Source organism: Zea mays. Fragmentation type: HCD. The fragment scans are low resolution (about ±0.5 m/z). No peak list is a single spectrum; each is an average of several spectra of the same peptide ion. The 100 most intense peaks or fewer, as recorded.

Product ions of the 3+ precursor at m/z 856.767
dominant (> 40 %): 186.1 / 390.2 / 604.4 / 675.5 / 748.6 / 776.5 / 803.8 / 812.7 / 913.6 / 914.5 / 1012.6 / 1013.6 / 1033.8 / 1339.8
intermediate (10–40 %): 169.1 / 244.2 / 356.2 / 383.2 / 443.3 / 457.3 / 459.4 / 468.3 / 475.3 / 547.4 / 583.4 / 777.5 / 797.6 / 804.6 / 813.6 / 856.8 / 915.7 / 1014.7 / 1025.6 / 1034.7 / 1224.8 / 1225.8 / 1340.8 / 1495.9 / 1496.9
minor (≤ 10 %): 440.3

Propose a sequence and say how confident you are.
NAGM[+15.9949]LEEALQGVDLVVHTAGPFQR
Confidence: 0.99

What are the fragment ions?
913.6 y8; 1012.6 y9; 776.5 y7; 748.6 y14²⁺; 1033.8 y19²⁺; 604.4 y5; 1339.8 y12; 186.1 b2; 1013.6 y9 13C; 675.5 y6; 914.5 y8 13C; 390.2 b4; 812.7 y15²⁺; 1495.9 y14; 1340.8 y12 13C; 1224.8 y11; 1496.9 y14 13C; 777.5 y7 13C; 457.3 y8²⁺; 169.1 b2-NH3; 547.4 y4; 1225.8 y11 13C; 475.3 a5

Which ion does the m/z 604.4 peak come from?
At m/z 604.4: y5, corresponding to the last 5 residues (GPFQR), charge 1+.

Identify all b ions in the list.
b2 and b4.

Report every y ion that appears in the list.
y4, y5, y6, y7, y8, y9, y11, y12, y14, y15 and y19.